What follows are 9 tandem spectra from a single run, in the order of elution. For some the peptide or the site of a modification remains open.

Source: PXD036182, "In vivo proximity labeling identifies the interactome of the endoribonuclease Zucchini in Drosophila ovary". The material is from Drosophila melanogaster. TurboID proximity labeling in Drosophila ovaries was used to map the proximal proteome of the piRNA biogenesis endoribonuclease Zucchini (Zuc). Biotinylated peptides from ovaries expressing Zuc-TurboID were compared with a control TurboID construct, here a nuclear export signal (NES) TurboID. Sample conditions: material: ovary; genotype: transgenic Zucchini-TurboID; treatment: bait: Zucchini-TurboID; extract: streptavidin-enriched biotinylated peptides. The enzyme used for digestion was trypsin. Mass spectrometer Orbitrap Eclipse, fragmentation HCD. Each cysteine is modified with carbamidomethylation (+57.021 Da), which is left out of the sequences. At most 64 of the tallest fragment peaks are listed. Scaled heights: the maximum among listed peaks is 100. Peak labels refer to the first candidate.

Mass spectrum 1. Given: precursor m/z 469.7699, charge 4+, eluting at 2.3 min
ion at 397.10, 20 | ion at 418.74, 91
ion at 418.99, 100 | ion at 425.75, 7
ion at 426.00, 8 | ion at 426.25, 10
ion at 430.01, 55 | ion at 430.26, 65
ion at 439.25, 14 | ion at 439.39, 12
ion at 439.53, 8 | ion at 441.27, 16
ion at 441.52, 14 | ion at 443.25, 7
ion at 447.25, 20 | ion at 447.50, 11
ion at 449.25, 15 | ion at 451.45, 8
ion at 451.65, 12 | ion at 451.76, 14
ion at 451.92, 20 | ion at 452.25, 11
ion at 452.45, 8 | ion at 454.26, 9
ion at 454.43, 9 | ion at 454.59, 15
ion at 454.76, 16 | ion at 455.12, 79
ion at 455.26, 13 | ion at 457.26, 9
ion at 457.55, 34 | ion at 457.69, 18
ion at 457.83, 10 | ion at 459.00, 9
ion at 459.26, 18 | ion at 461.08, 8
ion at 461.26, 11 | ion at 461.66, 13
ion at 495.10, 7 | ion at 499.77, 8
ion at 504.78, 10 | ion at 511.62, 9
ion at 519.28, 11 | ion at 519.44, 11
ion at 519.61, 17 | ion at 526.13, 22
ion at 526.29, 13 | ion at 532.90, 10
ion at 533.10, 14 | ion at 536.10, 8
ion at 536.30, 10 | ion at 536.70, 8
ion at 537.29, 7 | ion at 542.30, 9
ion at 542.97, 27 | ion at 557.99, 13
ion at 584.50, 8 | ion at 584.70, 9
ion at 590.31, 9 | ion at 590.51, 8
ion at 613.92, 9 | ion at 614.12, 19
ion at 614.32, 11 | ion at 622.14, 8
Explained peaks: nothing assigned
Proposed sequence: no peptide assigned

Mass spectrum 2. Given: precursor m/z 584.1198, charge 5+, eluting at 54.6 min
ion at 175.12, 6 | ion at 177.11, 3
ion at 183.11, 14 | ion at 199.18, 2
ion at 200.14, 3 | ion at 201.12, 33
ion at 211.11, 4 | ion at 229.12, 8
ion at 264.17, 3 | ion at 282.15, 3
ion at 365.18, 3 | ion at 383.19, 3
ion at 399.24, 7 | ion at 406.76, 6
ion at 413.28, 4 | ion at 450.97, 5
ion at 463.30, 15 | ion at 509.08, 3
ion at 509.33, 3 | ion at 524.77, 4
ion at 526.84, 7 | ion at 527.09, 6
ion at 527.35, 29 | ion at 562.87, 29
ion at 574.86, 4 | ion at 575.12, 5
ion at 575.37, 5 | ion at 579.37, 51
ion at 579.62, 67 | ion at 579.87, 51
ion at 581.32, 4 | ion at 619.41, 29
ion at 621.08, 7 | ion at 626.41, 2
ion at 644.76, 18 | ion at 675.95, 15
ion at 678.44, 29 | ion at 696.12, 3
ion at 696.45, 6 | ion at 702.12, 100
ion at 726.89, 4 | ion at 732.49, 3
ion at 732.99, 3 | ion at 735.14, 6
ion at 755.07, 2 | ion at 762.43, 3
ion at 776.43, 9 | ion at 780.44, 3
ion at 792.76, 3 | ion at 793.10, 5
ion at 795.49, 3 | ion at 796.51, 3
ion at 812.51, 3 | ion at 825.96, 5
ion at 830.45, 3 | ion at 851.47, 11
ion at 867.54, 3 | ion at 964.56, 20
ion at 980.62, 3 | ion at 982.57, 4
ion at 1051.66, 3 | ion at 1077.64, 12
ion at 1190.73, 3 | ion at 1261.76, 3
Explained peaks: 175.12 is y1; 830.45 is y14²⁺; 755.07 is y19³⁺; 792.76 is y20³⁺; 793.10 is y20³⁺ iso1
Proposed sequence: ADGALLLM[+15.9949]EAKKENIALQLEAAFRER (toss-up, 60%) / something unlisted (toss-up, 40%)

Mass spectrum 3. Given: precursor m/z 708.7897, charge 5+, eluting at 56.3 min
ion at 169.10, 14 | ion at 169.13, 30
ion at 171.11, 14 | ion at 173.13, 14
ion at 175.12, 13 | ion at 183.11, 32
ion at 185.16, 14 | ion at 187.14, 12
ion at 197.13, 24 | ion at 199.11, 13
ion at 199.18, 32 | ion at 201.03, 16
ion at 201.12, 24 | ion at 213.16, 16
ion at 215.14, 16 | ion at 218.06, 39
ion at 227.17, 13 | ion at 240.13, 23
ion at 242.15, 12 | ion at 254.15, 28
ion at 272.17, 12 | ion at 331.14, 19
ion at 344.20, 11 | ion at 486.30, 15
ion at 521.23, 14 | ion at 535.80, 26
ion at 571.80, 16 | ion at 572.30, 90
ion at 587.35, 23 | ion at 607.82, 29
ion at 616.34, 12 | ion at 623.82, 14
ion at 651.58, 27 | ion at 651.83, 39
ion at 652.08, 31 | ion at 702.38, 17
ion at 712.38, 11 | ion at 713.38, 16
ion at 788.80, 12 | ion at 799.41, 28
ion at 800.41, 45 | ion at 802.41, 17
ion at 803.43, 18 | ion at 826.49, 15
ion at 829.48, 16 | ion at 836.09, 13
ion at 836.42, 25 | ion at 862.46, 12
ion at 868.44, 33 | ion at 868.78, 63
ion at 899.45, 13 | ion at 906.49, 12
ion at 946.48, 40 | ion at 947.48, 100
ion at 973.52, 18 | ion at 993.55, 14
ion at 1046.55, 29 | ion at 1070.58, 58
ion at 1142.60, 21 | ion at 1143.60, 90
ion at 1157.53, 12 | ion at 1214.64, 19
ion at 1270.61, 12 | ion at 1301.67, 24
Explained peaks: 175.12 is y1; 272.17 is y2; 486.30 is y4; 587.35 is y5; 702.38 is y6; 803.43 is y7; 973.52 is y9; 1070.58 is y10; 535.80 is y10²⁺; 788.80 is y22³⁺; 826.49 is y23³⁺; 218.06 is b2; 331.14 is b3; 862.46 is y16-NH3²⁺
Proposed sequence: GCIVDANM[+15.9949]SVLALVVLKKGEKDIPGLTDTTIPR (very likely, 90%)

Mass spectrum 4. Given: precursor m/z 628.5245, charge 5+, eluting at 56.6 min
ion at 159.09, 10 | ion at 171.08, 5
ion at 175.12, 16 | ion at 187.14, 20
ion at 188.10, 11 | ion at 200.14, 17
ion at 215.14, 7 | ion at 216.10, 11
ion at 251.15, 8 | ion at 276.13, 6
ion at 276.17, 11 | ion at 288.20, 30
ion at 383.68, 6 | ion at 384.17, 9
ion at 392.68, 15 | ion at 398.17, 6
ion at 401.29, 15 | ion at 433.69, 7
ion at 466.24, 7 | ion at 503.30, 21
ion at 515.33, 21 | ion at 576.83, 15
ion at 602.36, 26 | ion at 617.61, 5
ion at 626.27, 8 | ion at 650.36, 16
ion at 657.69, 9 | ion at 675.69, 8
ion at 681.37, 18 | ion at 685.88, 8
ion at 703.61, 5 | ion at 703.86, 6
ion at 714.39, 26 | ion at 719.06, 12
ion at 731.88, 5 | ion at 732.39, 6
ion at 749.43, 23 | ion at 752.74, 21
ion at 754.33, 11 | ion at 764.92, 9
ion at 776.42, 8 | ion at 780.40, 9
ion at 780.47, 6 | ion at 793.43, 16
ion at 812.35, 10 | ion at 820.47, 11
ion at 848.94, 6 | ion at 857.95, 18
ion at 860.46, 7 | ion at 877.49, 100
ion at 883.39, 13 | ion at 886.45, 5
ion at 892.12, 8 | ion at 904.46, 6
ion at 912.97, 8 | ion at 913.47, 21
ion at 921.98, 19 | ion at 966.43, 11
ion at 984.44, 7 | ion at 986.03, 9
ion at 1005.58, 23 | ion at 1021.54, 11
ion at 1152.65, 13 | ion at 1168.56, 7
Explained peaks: 175.12 is y1; 288.20 is y2; 401.29 is y3; 515.33 is y4; 602.36 is y5; 749.43 is y6; 820.47 is y7; 877.49 is y8; 1005.58 is y9; 503.30 is y9²⁺; 1152.65 is y10; 576.83 is y10²⁺; 650.36 is y11²⁺; 685.88 is y12²⁺; 714.39 is y13²⁺; 764.92 is y14²⁺; 793.43 is y15²⁺; 857.95 is y16²⁺; 921.98 is y17²⁺; 986.03 is y18²⁺; 657.69 is y18³⁺; 1021.54 is y19²⁺; 681.37 is y19³⁺; 719.06 is y20³⁺; 752.74 is y21³⁺; 776.42 is y22³⁺; 216.10 is b2; 466.24 is b4; 626.27 is b5; 812.35 is b6; 883.39 is b7; 984.44 is b8; 1168.56 is b10; 860.46 is y8-NH3; 848.94 is y16-H2O²⁺; 912.97 is y17-H2O²⁺; 913.47 is y17-NH3²⁺; 398.17 is b6-NH3²⁺; 433.69 is b7-NH3²⁺; 966.43 is b8-H2O; 188.10 is a2; 187.14 is internal TL-CO; 200.14 is internal AK; 215.14 is internal TL; 251.15 is internal LH; 276.13 is internal GAF; 276.17 is internal FK; 159.09 is imm(W)
Proposed sequence: NTLHCWATIAKQEGTGAFFKGAFSNILR (near certain, 99%)

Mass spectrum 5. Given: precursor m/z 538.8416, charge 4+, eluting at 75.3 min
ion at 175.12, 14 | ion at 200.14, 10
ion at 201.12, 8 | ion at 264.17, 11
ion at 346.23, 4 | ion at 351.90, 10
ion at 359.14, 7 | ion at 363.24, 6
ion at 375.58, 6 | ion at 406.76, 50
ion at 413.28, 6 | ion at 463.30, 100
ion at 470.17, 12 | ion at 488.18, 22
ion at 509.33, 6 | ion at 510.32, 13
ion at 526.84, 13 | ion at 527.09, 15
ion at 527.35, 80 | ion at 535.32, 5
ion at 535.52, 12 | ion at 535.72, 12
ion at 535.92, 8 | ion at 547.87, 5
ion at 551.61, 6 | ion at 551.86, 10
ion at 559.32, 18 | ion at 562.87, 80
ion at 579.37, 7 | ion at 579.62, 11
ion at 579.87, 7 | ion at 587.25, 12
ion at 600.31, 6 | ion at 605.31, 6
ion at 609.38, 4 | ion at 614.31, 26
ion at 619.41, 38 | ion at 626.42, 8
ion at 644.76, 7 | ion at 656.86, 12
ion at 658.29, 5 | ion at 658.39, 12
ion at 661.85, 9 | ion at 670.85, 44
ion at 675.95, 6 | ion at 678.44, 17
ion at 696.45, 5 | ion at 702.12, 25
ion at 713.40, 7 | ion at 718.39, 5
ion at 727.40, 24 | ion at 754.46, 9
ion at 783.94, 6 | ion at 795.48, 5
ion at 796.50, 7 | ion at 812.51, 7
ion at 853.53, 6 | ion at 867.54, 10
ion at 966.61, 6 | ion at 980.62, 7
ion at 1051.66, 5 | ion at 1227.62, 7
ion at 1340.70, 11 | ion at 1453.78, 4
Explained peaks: 559.32 is y7; 658.39 is y8; 527.35 is b5; 264.17 is b5²⁺; 626.42 is b6; 413.28 is b8²⁺; 547.87 is b11²⁺; 509.33 is b5-H2O; 510.32 is b5-NH3; 609.38 is b6-NH3; 966.61 is b21-NH3²⁺
Proposed sequence: IKTLAVKAIGVITSVVGGLAGGK (very likely, 90%)

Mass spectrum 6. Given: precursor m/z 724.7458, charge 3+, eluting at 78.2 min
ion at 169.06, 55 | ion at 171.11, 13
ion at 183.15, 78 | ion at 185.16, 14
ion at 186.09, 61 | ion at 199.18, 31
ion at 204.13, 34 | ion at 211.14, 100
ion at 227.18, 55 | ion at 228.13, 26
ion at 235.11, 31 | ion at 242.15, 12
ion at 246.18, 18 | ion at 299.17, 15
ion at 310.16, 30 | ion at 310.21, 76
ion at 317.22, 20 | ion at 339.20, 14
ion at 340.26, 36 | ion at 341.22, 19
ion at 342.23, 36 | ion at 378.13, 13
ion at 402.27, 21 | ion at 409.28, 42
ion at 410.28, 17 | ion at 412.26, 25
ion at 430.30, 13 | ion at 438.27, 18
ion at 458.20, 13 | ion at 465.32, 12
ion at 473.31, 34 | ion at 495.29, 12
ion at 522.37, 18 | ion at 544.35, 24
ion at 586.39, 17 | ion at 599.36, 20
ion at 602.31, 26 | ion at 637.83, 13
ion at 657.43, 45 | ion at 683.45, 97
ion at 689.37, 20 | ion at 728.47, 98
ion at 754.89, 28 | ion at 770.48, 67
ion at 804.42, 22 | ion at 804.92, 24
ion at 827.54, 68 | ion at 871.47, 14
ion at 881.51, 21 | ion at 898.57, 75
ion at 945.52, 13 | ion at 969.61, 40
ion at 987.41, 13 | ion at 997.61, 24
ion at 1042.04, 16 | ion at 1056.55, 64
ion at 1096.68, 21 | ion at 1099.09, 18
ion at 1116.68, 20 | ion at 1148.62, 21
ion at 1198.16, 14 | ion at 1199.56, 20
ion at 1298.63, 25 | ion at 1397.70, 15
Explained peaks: 204.13 is y2; 317.22 is y3; 430.30 is y4; 544.35 is y5; 657.43 is y6; 728.47 is y7; 827.54 is y8; 898.57 is y9; 969.61 is y10; 1116.68 is y11; 227.18 is b2; 340.26 is b3; 599.36 is b5; 871.47 is b9; 1056.55 is b11; 199.18 is a2; 242.15 is internal AAV; 299.17 is internal ALN; 341.22 is internal LNL; 412.26 is internal ALNL
Proposed sequence: ILLMQGGGTGQFAAVALNLIGK (near certain, 99%)

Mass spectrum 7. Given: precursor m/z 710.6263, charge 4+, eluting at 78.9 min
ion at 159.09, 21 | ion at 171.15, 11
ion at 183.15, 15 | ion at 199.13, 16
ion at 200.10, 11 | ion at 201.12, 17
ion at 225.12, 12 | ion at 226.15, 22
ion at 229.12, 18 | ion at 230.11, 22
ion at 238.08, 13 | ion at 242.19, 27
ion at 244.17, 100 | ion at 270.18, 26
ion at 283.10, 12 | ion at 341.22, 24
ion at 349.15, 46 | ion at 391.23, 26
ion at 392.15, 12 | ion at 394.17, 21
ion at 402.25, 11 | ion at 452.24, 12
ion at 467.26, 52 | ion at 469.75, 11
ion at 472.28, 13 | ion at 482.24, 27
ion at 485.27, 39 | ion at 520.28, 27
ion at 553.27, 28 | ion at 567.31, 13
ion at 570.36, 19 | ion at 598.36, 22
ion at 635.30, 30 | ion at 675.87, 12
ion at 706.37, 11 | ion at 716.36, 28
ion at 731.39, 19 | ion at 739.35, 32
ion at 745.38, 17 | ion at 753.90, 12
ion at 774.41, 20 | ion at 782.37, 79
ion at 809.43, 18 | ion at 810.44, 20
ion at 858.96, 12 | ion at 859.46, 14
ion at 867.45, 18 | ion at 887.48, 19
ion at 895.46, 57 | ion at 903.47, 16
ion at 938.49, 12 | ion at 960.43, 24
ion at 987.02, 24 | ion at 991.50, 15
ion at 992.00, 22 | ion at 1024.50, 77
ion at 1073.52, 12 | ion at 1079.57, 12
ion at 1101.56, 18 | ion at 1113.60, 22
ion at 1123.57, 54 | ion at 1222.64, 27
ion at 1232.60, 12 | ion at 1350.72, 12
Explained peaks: nothing assigned
Proposed sequence: not identified

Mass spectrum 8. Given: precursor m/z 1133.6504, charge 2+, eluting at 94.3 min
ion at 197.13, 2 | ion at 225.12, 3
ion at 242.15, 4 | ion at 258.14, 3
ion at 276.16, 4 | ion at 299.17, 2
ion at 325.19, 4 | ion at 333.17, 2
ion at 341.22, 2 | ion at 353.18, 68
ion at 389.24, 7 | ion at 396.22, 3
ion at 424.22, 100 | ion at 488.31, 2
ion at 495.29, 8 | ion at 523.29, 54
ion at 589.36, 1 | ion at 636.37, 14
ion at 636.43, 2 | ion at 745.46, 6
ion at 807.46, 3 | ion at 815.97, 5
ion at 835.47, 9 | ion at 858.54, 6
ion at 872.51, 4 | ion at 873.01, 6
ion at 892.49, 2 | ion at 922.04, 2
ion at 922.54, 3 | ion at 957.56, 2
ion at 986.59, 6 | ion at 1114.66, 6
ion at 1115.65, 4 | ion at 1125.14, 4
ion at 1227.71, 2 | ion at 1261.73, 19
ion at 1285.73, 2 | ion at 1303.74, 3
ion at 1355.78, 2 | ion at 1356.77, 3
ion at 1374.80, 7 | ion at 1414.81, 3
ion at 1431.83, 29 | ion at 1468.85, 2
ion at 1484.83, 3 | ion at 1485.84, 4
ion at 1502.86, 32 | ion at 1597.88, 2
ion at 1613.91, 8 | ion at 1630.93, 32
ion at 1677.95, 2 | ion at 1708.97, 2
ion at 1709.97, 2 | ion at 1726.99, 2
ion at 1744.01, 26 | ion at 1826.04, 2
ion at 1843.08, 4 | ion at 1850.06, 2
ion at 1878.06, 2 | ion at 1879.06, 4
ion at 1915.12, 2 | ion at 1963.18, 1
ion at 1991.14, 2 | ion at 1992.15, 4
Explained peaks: 276.16 is y2; 389.24 is y3; 488.31 is y4; 589.36 is y5; 745.46 is y6; 858.54 is y7; 986.59 is y8; 1114.66 is y9; 1261.73 is y10; 1374.80 is y11; 1431.83 is y12; 1502.86 is y13; 1630.93 is y14; 815.97 is y14²⁺; 1744.01 is y15; 872.51 is y15²⁺; 1843.08 is y16; 922.04 is y16²⁺; 957.56 is y17²⁺; 225.12 is b2; 353.18 is b3; 424.22 is b4; 523.29 is b5; 636.37 is b6; 835.47 is b8; 892.49 is b9; 1677.95 is b15; 1878.06 is b17; 1991.14 is b18; 258.14 is y2-H2O; 1414.81 is y12-NH3; 1485.84 is y13-NH3; 1613.91 is y14-NH3; 807.46 is y14-NH3²⁺; 1726.99 is y15-NH3; 1826.04 is y16-NH3; 197.13 is a2; 325.19 is a3; 396.22 is a4; 495.29 is a5; 1850.06 is a17; 1125.14 is precursor-NH3²⁺; 242.15 is internal IQ; 299.17 is internal QAV; 341.22 is internal VIQ; 873.01 is y15²⁺ iso1; 922.54 is y16²⁺ iso1; 1879.06 is b17 iso1; 1992.15 is b18 iso1
Proposed sequence: [-17.0265]-QIQAVIQAGIFQQLRTVLEK (near certain, 99%)

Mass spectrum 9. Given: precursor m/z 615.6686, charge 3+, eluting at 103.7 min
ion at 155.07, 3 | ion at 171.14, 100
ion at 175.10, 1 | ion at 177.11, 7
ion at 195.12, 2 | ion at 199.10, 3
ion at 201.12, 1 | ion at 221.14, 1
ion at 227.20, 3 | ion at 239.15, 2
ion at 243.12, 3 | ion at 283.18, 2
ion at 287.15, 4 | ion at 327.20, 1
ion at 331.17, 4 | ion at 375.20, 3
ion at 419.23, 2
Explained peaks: 201.12 is a2
Proposed sequence: DLANPTALLLSAVM[+15.9949]MLR (long shot, 30%) / DLANPTALLLSAVMM[+15.9949]LR (long shot, 30%) / something unlisted (toss-up, 40%)